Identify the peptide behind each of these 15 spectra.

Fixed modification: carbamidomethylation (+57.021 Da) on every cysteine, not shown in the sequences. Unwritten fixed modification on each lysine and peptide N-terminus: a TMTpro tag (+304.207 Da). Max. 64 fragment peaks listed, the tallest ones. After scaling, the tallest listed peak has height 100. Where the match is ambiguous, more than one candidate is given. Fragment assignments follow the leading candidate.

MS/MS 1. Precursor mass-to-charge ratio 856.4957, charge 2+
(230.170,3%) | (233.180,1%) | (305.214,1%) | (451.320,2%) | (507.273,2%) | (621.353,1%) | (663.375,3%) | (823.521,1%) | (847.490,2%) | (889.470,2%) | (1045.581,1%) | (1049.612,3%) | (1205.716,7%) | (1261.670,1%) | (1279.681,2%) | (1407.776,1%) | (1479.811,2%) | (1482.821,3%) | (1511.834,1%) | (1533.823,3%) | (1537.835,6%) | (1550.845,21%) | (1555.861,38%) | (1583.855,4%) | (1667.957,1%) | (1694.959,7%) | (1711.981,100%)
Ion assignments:
451.320 → y1+
823.521 → y5+
1049.612 → y7+
1205.716 → y8+
507.273 → b2+
663.375 → b3+
889.470 → b5+
1261.670 → b9+
847.490 → parent-H2O++
1711.981 → parent+
305.214 → tag ion
Ranking:
- SDRPELTSAK - very likely
Calculated mass: 1710.9761 Da
Matched intensity: 57%
Precursor neutral mass: 1710.977 Da

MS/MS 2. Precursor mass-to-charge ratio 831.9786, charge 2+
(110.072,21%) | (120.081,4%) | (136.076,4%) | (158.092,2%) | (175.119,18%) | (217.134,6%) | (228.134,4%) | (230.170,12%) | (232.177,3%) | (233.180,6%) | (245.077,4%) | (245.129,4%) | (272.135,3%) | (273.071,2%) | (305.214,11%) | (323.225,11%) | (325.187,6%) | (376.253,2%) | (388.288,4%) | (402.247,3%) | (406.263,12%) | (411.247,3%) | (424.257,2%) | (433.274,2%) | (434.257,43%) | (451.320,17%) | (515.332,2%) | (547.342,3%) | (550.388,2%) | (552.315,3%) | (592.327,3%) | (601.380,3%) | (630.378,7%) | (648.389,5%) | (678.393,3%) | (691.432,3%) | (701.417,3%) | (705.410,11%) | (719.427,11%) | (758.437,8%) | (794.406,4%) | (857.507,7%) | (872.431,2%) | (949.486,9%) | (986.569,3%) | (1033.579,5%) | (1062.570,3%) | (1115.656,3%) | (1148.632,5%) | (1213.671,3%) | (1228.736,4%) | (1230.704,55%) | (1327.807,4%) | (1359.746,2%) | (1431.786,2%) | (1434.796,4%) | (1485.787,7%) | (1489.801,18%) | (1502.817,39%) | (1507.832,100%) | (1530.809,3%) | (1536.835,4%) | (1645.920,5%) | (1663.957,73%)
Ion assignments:
175.119 → y1+
402.247 → y3+
515.332 → y4+
678.393 → y5+
1033.579 → y8+
434.257 → b1+
630.378 → b3+
758.437 → b4+
857.507 → b5+
1148.632 → b7+
158.092 → y1-NH3+
272.135 → y2-NH3+
406.263 → a1+
136.076 → imm(Y)
305.214 → tag ion
Ranking:
- EPVQVQYILNR - near certain
Calculated mass: 1661.9425 Da
Matched intensity: 21%
Precursor neutral mass: 1661.943 Da

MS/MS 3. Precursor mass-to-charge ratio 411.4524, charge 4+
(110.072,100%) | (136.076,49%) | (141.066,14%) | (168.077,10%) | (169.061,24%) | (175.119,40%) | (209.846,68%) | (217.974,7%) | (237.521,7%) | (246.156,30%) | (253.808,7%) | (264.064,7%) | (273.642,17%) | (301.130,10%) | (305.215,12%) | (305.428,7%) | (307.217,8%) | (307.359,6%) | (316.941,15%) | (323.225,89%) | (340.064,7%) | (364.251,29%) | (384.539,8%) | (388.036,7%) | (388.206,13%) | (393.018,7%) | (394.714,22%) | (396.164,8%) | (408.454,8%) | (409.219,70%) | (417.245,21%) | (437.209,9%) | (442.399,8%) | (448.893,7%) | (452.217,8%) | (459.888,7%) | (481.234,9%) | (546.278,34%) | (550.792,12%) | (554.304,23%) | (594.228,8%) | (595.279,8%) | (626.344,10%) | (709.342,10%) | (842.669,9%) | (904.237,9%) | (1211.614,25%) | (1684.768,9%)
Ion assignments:
175.119 → y1+
246.156 → y2+
409.219 → y3+
546.278 → y4+
273.642 → y4++
709.342 → y5+
110.072 → imm(H)
136.076 → imm(Y)
305.215 → tag ion
Ranking:
- QGNNESYHYAR - near certain
Calculated mass: 1641.7820 Da
Matched intensity: 39%
Precursor neutral mass: 1641.780 Da

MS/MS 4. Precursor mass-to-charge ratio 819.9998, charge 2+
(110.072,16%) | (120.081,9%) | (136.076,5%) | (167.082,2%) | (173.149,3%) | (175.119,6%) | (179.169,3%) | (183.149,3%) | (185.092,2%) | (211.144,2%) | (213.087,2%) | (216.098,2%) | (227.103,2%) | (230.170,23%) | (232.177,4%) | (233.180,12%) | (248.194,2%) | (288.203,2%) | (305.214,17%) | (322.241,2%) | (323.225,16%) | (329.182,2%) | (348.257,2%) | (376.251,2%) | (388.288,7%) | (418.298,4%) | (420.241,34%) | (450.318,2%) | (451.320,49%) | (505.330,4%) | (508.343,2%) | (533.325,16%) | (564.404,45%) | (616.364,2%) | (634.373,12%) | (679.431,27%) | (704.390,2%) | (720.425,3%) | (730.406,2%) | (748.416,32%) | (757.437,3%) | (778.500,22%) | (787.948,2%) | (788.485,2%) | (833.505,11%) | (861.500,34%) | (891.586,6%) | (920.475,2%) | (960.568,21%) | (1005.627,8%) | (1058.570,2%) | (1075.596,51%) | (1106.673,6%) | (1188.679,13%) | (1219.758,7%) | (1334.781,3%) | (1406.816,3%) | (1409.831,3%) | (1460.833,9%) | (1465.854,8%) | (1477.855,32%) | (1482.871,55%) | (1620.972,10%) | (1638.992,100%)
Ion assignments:
451.320 → y1+
564.404 → y2+
679.431 → y3+
778.500 → y4+
891.586 → y5+
1005.627 → y6+
1106.673 → y7+
1219.758 → y8+
420.241 → b1+
533.325 → b2+
634.373 → b3+
748.416 → b4+
861.500 → b5+
960.568 → b6+
1075.596 → b7+
1188.679 → b8+
616.364 → b3-H2O+
730.406 → b4-H2O+
1058.570 → b7-NH3+
505.330 → a2+
720.425 → a4+
833.505 → a5+
1638.992 → parent+
216.098 → int(TN)
329.182 → int(LTN)
305.214 → tag ion
Ranking:
- DLTNIVDIK - near certain
Calculated mass: 1637.9849 Da
Matched intensity: 67%
Precursor neutral mass: 1637.985 Da

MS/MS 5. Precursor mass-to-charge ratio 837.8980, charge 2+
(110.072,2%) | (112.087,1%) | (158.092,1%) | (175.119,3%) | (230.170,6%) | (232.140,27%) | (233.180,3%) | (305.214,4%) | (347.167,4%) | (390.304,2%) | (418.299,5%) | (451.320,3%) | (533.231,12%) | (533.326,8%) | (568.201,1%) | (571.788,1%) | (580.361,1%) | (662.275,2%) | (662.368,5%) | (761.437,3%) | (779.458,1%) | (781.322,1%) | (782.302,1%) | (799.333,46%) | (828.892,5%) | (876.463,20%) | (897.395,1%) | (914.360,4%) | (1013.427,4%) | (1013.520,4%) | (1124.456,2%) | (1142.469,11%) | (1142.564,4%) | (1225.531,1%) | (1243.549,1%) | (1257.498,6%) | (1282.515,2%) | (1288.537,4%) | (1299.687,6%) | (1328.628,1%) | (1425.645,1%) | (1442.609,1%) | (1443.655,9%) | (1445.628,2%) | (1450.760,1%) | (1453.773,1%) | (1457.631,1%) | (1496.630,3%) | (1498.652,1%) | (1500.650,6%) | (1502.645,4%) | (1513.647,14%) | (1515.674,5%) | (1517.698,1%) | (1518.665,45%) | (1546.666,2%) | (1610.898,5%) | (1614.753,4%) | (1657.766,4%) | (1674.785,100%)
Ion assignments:
175.119 → y1+
232.140 → y2+
347.167 → y3+
533.231 → y5+
662.275 → y6+
799.333 → y7+
914.360 → y8+
1013.427 → y9+
1142.469 → y10+
1257.498 → y11+
418.299 → b1+
533.326 → b2+
662.368 → b3+
761.437 → b4+
876.463 → b5+
1013.520 → b6+
1142.564 → b7+
571.788 → b7++
1328.628 → b9+
1443.655 → b10+
158.092 → y1-NH3+
781.322 → y7-H2O+
782.302 → y7-NH3+
1124.456 → y10-H2O+
1425.645 → b10-H2O+
390.304 → a1+
828.892 → parent-H2O++
1674.785 → parent+
110.072 → imm(H)
112.087 → imm(R-NH3)
305.214 → tag ion
Ranking:
- LDEVDHEGEDGR - near certain
Calculated mass: 1673.7817 Da
Matched intensity: 69%
Precursor neutral mass: 1673.781 Da

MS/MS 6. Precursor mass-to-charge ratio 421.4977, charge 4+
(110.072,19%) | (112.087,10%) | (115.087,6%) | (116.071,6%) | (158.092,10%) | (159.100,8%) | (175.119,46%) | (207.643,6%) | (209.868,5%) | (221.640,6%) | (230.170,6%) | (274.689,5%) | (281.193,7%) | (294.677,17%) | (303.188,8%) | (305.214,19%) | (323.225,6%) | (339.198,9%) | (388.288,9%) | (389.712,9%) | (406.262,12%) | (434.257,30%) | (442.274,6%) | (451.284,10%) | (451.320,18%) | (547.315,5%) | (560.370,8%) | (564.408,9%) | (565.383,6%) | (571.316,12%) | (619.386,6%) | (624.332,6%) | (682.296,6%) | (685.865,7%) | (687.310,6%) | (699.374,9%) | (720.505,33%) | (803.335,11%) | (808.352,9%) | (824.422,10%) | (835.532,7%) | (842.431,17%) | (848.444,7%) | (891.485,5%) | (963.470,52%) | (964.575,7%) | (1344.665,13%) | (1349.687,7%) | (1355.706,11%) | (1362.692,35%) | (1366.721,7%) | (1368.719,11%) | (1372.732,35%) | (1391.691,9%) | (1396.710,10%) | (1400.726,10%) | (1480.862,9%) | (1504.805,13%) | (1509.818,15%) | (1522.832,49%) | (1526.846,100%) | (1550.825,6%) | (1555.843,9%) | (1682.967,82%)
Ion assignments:
175.119 → y1+
720.505 → y3+
835.532 → y4+
964.575 → y5+
547.315 → y6++
434.257 → b1+
848.444 → b4+
963.470 → b5+
158.092 → y1-NH3+
406.262 → a1+
1682.967 → parent+
112.087 → imm(R-NH3)
305.214 → tag ion
Ranking:
- EREEDLKR - near certain
Calculated mass: 1681.9608 Da
Matched intensity: 33%
Precursor neutral mass: 1681.962 Da

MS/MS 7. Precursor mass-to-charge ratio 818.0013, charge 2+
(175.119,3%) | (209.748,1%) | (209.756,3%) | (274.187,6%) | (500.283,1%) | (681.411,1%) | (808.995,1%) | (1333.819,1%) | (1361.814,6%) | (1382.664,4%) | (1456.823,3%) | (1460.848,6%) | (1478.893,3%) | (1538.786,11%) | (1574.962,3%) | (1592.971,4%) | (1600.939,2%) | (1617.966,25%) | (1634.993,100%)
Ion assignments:
175.119 → y1+
274.187 → y2+
500.283 → y4+
1361.814 → b6+
681.411 → b6++
1333.819 → a6+
808.995 → parent-H2O++
1634.993 → parent+
Ranking:
- RNQKPEVR - very likely
Calculated mass: 1633.9873 Da
Matched intensity: 66%
Precursor neutral mass: 1633.988 Da

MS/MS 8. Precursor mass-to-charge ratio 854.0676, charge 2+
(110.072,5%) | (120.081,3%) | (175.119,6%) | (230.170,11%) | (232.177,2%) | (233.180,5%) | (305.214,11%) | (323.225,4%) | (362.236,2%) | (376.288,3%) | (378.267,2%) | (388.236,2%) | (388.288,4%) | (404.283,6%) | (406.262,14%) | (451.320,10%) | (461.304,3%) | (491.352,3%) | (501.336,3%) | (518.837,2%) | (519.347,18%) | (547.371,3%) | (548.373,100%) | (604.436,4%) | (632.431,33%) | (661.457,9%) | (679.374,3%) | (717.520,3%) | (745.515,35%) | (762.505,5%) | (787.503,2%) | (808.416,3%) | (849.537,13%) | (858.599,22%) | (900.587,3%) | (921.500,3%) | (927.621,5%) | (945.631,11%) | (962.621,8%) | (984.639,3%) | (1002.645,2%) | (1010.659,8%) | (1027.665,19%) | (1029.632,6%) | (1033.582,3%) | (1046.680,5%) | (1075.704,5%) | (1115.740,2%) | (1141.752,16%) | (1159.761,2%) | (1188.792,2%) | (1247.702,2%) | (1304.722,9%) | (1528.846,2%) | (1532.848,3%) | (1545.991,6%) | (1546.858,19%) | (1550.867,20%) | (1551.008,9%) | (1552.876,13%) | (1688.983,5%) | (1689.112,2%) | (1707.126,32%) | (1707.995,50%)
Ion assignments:
451.320 → y1+
548.373 → y2+
661.457 → y3+
762.505 → y4+
849.537 → y5+
962.621 → y6+
1075.704 → y7+
1188.792 → y8+
406.262 → b1+
519.347 → b2+
632.431 → b3+
745.515 → b4+
858.599 → b5+
945.631 → b6+
1046.680 → b7+
1159.761 → b8+
501.336 → b2-H2O+
927.621 → b6-H2O+
1141.752 → b8-H2O+
378.267 → a1+
491.352 → a2+
604.436 → a3+
717.520 → a4+
1707.126 → parent+
305.214 → tag ion
Ranking:
- TLLLLSTIPK - near certain
Calculated mass: 1706.1203 Da
Matched intensity: 59%
Precursor neutral mass: 1706.121 Da

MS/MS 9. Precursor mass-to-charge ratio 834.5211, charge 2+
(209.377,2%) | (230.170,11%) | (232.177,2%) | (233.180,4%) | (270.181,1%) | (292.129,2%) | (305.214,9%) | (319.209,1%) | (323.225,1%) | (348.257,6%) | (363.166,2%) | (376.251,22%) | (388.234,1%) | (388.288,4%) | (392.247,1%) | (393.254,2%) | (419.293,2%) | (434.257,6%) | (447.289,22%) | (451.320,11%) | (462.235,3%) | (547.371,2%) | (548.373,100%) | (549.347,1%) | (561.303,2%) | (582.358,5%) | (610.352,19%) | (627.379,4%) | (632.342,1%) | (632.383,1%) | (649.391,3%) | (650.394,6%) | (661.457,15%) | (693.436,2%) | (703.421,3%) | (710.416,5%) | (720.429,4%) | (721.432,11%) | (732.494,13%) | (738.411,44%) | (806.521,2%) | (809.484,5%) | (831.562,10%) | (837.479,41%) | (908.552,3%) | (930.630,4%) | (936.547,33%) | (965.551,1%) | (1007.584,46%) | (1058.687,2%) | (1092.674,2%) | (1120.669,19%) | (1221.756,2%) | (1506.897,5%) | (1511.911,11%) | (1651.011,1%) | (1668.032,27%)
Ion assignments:
451.320 → y1+
548.373 → y2+
661.457 → y3+
732.494 → y4+
831.562 → y5+
930.630 → y6+
1058.687 → y7+
1221.756 → y8+
376.251 → b1+
447.289 → b2+
610.352 → b3+
738.411 → b4+
837.479 → b5+
936.547 → b6+
1007.584 → b7+
1120.669 → b8+
348.257 → a1+
419.293 → a2+
582.358 → a3+
710.416 → a4+
809.484 → a5+
908.552 → a6+
1092.674 → a8+
1668.032 → parent+
270.181 → int(VVA)
292.129 → int(YQ)
363.166 → int(AYQ)
462.235 → int(AYQV)
305.214 → tag ion
Ranking:
- AAYQVVALPK - near certain
Calculated mass: 1667.0267 Da
Matched intensity: 83%
Precursor neutral mass: 1667.028 Da

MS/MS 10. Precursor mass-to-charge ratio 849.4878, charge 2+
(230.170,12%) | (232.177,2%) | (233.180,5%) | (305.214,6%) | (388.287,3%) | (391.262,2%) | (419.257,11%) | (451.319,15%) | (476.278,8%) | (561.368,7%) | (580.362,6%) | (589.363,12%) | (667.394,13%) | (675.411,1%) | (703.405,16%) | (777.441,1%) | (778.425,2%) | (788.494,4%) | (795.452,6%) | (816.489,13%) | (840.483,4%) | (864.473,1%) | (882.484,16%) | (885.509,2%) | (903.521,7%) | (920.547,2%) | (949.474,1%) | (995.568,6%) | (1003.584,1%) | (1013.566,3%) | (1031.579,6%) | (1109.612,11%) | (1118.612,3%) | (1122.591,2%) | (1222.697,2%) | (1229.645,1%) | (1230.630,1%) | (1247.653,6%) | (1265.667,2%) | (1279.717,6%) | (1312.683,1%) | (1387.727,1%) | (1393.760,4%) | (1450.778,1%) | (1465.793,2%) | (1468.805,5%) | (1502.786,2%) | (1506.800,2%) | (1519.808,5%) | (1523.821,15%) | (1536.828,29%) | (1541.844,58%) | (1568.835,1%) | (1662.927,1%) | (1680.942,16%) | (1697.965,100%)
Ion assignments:
451.319 → y1+
580.362 → y2+
667.394 → y3+
795.452 → y4+
882.484 → y5+
995.568 → y6+
1109.612 → y7+
1222.697 → y8+
1279.717 → y9+
419.257 → b1+
476.278 → b2+
589.363 → b3+
703.405 → b4+
816.489 → b5+
903.521 → b6+
1031.579 → b7+
1118.612 → b8+
1247.653 → b9+
777.441 → y4-H2O+
778.425 → y4-NH3+
864.473 → y5-H2O+
885.509 → b6-H2O+
1013.566 → b7-H2O+
1229.645 → b9-H2O+
1230.630 → b9-NH3+
391.262 → a1+
561.368 → a3+
675.411 → a4+
788.494 → a5+
1003.584 → a7+
840.483 → parent-H2O++
1697.965 → parent+
305.214 → tag ion
Ranking:
- NGINLSQSEK - near certain
Calculated mass: 1696.9605 Da
Matched intensity: 63%
Precursor neutral mass: 1696.961 Da

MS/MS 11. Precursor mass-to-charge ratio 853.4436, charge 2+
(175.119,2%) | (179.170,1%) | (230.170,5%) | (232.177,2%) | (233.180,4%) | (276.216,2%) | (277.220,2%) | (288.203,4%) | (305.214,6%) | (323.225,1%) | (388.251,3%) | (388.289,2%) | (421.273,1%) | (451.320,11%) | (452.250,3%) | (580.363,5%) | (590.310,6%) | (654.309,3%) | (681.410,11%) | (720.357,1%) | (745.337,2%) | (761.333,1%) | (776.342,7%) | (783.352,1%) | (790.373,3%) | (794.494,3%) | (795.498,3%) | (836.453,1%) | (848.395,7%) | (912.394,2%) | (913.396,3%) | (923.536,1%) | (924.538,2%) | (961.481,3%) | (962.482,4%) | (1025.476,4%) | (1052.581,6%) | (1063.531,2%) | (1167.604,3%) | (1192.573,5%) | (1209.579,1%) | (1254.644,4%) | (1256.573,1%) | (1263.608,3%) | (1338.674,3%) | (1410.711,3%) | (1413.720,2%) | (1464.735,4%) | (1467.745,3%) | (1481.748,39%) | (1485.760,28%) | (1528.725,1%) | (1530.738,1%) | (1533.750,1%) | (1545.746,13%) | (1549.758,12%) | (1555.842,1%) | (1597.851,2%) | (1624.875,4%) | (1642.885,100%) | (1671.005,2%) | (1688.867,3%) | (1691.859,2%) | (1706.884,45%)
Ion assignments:
451.320 → y1+
580.363 → y2+
681.410 → y3+
794.494 → y4+
923.536 → y5+
1052.581 → y6+
1167.604 → y7+
1254.644 → y8+
452.250 → b1+
654.309 → b3+
783.352 → b4+
912.394 → b5+
1025.476 → b6+
590.310 → b3-CH4SO+
848.395 → b5-CH4SO+
961.481 → b6-CH4SO+
305.214 → tag ion
Ranking:
- M(ox)SDEEITEK - very likely
Calculated mass: 1704.8737 Da
Matched intensity: 19%
Precursor neutral mass: 1704.873 Da

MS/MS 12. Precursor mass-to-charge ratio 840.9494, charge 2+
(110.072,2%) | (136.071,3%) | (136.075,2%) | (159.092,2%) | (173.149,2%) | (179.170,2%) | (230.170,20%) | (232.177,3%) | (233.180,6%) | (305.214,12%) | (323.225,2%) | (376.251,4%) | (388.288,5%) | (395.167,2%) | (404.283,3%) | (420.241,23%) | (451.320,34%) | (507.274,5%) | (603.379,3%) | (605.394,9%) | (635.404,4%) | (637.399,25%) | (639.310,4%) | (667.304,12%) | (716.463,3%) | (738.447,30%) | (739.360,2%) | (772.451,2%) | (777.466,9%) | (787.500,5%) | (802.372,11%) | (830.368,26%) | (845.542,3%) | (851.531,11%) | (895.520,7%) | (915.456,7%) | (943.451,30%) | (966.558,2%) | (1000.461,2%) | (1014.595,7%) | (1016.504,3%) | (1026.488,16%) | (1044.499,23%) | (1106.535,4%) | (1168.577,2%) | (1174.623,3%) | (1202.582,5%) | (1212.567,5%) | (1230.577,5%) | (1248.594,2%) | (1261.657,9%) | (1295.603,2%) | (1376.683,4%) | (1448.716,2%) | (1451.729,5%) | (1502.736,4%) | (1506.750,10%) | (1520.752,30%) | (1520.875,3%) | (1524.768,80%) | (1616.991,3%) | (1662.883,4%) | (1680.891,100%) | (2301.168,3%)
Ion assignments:
451.320 → y1+
637.399 → y2+
738.447 → y3+
851.531 → y4+
1014.595 → y5+
1174.623 → y6+
1261.657 → y7+
420.241 → b1+
507.274 → b2+
667.304 → b3+
830.368 → b4+
943.451 → b5+
1044.499 → b6+
1230.577 → b7+
1026.488 → b6-H2O+
1212.567 → b7-H2O+
639.310 → a3+
802.372 → a4+
915.456 → a5+
1016.504 → a6+
1202.582 → a7+
1680.891 → parent+
136.075 → imm(Y)
159.092 → imm(W)
305.214 → tag ion
Ranking:
- DSCYLTWK - near certain
Calculated mass: 1679.8838 Da
Matched intensity: 61%
Precursor neutral mass: 1679.884 Da

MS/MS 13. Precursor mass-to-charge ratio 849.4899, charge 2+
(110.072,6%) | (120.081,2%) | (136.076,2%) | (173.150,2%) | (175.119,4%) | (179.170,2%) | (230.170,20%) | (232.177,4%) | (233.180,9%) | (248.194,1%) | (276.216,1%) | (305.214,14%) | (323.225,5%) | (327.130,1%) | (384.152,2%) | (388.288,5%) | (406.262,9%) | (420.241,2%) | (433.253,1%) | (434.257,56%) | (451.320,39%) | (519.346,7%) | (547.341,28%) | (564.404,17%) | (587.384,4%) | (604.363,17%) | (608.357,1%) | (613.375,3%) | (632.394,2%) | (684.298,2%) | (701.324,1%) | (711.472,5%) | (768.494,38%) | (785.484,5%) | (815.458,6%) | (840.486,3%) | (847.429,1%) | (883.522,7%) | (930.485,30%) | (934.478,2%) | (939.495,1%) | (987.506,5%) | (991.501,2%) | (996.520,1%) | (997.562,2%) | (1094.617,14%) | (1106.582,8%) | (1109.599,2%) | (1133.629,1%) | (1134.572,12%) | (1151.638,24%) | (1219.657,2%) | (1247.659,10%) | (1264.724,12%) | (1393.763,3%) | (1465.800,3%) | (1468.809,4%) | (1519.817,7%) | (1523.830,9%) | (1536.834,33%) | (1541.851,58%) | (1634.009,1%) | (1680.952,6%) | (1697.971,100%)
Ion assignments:
451.320 → y1+
564.404 → y2+
711.472 → y3+
768.494 → y4+
883.522 → y5+
997.562 → y6+
1094.617 → y7+
1151.638 → y8+
1264.724 → y9+
434.257 → b1+
547.341 → b2+
604.363 → b3+
815.458 → b5+
930.485 → b6+
987.506 → b7+
1134.572 → b8+
1247.659 → b9+
1133.629 → y8-H2O+
406.262 → a1+
519.346 → a2+
1106.582 → a8+
1219.657 → a9+
840.486 → parent-H2O++
1697.971 → parent+
327.130 → int(PND)
384.152 → int(GPND)
120.081 → imm(F)
305.214 → tag ion
Ranking:
- EIGPNDGFLK - near certain
Calculated mass: 1696.9645 Da
Matched intensity: 68%
Precursor neutral mass: 1696.965 Da

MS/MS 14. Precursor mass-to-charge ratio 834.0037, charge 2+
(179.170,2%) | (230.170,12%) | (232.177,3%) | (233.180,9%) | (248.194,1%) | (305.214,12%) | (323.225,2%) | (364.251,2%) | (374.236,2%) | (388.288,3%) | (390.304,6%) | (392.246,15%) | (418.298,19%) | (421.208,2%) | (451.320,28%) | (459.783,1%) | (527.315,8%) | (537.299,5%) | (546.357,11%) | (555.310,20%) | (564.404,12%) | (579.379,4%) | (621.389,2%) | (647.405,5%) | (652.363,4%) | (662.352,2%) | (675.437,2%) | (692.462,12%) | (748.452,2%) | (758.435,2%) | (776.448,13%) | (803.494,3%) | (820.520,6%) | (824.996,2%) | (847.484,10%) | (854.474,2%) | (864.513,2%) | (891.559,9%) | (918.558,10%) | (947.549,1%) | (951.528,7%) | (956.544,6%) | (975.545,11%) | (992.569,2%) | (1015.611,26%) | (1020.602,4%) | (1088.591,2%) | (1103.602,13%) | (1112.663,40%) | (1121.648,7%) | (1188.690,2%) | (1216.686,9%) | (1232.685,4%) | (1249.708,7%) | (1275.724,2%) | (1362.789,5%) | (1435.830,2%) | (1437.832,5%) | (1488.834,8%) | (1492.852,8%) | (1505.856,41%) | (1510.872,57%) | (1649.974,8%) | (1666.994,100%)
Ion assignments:
451.320 → y1+
564.404 → y2+
692.462 → y3+
820.520 → y4+
891.559 → y5+
1020.602 → y6+
1121.648 → y7+
1249.708 → y8+
418.298 → b1+
546.357 → b2+
647.405 → b3+
776.448 → b4+
847.484 → b5+
975.545 → b6+
1103.602 → b7+
1216.686 → b8+
675.437 → y3-NH3+
803.494 → y4-NH3+
1232.685 → y8-NH3+
758.435 → b4-H2O+
390.304 → a1+
748.452 → a4+
947.549 → a6+
1188.690 → a8+
824.996 → parent-H2O++
1666.994 → parent+
305.214 → tag ion
Ranking:
- LQTEAQQLK - near certain
Calculated mass: 1665.9911 Da
Matched intensity: 49%
Precursor neutral mass: 1665.993 Da

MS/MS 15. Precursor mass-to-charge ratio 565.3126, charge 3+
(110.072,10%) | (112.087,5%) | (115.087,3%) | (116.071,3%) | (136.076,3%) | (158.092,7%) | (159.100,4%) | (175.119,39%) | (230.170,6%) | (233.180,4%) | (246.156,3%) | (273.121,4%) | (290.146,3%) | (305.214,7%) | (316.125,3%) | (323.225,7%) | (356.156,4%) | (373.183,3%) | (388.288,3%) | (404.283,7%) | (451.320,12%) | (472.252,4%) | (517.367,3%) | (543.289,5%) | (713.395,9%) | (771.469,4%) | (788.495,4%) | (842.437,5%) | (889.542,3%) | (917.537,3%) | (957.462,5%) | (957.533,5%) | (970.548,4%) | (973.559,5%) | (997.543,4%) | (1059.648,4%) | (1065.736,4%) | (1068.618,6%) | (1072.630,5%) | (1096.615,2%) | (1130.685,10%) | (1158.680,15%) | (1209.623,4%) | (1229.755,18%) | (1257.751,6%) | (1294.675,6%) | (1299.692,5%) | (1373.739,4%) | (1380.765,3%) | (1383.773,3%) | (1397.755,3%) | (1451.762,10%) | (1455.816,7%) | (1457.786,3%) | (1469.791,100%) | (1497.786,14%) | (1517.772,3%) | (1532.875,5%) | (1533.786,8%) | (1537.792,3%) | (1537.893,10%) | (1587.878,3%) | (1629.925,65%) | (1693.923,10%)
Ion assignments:
175.119 → y1+
290.146 → y2+
404.283 → b1+
517.367 → b2+
788.495 → b4+
917.537 → b5+
1158.680 → b8+
1257.751 → b9+
158.092 → y1-NH3+
273.121 → y2-NH3+
373.183 → y3-CH4SO+
472.252 → y4-CH4SO+
543.289 → y5-CH4SO+
713.395 → y7-CH4SO+
842.437 → y8-CH4SO+
957.462 → y9-CH4SO+
771.469 → b4-NH3+
957.533 → b6-NH3+
1455.816 → b11-CH4SO+
889.542 → a5+
1130.685 → a8+
1229.755 → a9+
1693.923 → parent+
112.087 → imm(R-NH3)
305.214 → tag ion
Ranking:
- VIRDEGLAVM(ox)DR - near certain
Calculated mass: 1692.9153 Da
Matched intensity: 36%
Precursor neutral mass: 1692.916 Da

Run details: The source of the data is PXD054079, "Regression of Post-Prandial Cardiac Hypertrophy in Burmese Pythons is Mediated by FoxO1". This one is from Python bivittatus. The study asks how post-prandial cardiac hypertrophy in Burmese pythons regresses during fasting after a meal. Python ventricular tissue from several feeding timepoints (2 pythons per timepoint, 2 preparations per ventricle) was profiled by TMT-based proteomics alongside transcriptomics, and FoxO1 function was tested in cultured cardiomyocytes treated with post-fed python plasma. Proteins were cut into peptides with trypsin. The mass spectrometer was Q Exactive HF-X. Processing: isotope clusters collapsed and converted to charge 1; other peaks left as measured.